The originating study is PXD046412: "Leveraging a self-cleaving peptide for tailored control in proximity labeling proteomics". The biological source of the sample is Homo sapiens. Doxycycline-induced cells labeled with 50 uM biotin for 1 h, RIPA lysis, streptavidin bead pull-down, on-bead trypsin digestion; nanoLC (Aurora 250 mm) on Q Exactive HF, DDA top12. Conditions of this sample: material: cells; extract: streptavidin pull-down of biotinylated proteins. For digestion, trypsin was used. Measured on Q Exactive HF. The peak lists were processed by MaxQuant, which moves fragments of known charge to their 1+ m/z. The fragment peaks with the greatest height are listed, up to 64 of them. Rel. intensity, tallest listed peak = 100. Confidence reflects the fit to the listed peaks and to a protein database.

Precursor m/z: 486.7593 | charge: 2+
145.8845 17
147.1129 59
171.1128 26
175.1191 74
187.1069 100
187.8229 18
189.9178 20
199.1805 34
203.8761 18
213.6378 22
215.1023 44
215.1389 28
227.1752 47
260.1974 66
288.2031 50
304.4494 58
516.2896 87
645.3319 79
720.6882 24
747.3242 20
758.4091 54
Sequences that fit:
1) DVLEGGNLR | near certain
Mods: none; Calculated mass: 971.5036 Da; Backbone bonds with an ion: 5 of 8; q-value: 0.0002; Protein match: Protein Smaug homolog 2 (SAMD4B, Q5PRF9); Taxon: Homo sapiens
Peaks accounted for:
145.8845 17 ?
147.1129 59 ?
171.1128 26 ?
175.1191 74 y1
187.1069 100 a2
187.8229 18 ?
189.9178 20 ?
199.1805 34 ?
203.8761 18 ?
213.6378 22 ?
215.1023 44 b2
215.1389 28 ?
227.1752 47 ?
260.1974 66 ?
288.2031 50 y2
304.4494 58 ?
516.2896 87 y5
645.3319 79 y6
720.6882 24 ?
747.3242 20 ?
758.4091 54 y7